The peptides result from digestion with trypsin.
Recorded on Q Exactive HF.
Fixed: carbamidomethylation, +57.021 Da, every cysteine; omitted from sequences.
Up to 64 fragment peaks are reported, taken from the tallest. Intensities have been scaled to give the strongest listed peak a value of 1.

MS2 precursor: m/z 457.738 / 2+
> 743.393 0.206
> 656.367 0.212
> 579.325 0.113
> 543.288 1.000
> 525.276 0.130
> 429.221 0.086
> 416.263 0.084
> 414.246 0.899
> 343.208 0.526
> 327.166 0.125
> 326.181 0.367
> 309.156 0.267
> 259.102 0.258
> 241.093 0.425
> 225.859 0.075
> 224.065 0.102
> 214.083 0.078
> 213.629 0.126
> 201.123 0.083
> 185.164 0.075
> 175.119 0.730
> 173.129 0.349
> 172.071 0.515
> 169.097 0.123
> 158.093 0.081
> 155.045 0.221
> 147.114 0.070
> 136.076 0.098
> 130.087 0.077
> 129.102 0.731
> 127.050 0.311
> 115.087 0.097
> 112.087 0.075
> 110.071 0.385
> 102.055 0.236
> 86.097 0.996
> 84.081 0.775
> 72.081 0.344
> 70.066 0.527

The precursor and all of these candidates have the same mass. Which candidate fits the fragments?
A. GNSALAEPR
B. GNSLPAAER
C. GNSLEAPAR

The answer is C.

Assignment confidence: confident, 99%
Assigned peaks:
543.288 y5
86.097 imm. L/I
414.246 y4
175.119 y1
70.066 imm. P
343.208 y3
172.071 b2
241.093 b3-H2O
326.181 y3-NH3
173.129 internal SL-CO
259.102 b3
102.055 imm. E
155.045 b2-NH3
656.367 y6
743.393 y7
525.276 y5-H2O
169.097 internal AP
429.221 y8++
201.123 internal SL
158.093 y1-NH3
112.087 imm. R-NH3